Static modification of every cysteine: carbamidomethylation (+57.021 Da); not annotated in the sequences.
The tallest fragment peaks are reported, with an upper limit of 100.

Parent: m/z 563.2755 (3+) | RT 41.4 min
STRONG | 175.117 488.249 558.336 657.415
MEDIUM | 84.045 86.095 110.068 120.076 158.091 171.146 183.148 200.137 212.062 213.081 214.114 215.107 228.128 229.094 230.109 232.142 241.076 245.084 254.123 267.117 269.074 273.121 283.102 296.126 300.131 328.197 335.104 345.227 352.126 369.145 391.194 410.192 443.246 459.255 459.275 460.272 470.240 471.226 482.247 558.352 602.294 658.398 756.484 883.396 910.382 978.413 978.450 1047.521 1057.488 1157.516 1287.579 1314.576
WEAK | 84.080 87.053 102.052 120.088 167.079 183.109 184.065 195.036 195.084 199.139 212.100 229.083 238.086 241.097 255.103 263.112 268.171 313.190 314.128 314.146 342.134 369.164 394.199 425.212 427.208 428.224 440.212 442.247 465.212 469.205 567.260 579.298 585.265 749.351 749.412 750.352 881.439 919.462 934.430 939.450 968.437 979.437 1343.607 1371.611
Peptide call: NNASLPLGGDFNPTDR 99%
PTMs: none
Calculated monoisotopic mass: 1686.7962 Da
Bond coverage: 8 of 15
Residues the ladder does not order: S4-L7, G8-D10, T14-D15
Explained peaks: 86.095 is Imm-L/I | 87.053 is a1 | 158.091 is y1-NH3 | 175.117 is y1 | 212.062 is b2-NH3 | 229.094 is b2 | 268.171 is int. PLG | 273.121 is y2-NH3 | 283.102 is b3-NH3 | 300.131 is b3 | 369.145 is b4-H2O | 391.194 is y3 | 440.212 is int. PLGGD | 470.240 is y4-H2O | 471.226 is y4-NH3 | 482.247 is b5-H2O | 488.249 is y4 | 579.298 is b6-H2O | 585.265 is y5-NH3 | 602.294 is y5 | 749.351 is y6 | 749.412 is b8-H2O | 939.450 is b10 | 978.413 is y9

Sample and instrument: Sample conditions: organism: Helicobacter pylori. Digestion was done with trypsin.